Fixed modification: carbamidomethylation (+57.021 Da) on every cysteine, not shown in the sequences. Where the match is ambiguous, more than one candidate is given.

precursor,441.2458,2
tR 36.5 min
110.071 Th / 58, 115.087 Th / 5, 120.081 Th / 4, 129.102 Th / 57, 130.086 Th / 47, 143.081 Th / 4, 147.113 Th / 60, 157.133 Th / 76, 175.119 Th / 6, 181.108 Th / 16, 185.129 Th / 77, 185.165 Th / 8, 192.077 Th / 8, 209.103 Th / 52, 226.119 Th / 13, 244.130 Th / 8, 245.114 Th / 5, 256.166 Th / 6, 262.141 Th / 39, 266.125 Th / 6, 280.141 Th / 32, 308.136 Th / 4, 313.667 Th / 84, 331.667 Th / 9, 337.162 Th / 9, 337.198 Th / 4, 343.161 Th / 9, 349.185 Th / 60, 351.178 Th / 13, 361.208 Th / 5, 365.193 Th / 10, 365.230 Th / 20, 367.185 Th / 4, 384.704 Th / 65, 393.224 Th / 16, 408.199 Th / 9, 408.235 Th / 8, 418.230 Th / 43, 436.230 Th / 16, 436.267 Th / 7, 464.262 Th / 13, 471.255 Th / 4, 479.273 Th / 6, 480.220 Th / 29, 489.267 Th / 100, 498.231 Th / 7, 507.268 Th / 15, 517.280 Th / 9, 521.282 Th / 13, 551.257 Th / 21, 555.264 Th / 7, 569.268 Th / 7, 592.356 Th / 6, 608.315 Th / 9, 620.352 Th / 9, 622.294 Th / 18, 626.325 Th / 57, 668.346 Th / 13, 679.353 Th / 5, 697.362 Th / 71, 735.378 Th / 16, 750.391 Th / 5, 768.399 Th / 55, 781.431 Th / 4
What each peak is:
147.11: y1
262.14: y2
361.21: y3
418.23: y4
489.27: y5
626.33: y6
313.67: y6²⁺
697.36: y7
349.19: y7²⁺
768.40: y8
384.70: y8²⁺
185.13: b2
256.17: b3
393.22: b4
464.26: b5
521.28: b6
620.35: b7
735.38: b8
129.10: y1-H2O
130.09: y1-NH3
244.13: y2-H2O
245.11: y2-NH3
471.26: y5-H2O
608.32: y6-H2O
679.35: y7-H2O
750.39: y8-H2O
157.13: a2
365.23: a4
436.27: a5
592.36: a7
115.09: internal AA-CO
143.08: internal AA
181.11: internal AH-CO
209.10: internal AH
266.13: internal HAG
280.14: internal AAH
337.16: internal AHAG
343.16: internal AGVD
351.18: internal AAHA
365.19: internal HAGV
110.07: imm H
Likeliest peptide: LAAHAGVDK (very strong)
Elemental formula: C38H64N12O12 | Monoisotopic mass: 880.4767 Da | Error: +0.4 ppm | Matched intensity: 84% | Cleavages seen: 8 of 8 | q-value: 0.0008 | Measured neutral mass: 880.477 Da | Stretches of unproven order: none

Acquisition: Derived from Dehalobacter restrictus. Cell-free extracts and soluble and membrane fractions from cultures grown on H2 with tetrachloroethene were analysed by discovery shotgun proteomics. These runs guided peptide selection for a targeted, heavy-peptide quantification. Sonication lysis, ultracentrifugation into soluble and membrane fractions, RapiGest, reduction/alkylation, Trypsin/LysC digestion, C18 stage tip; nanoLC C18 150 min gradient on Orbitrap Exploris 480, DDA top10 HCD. The proteins underwent trypsin digestion. The measurements used Orbitrap Exploris 480 as the mass spectrometer and HCD for fragmentation.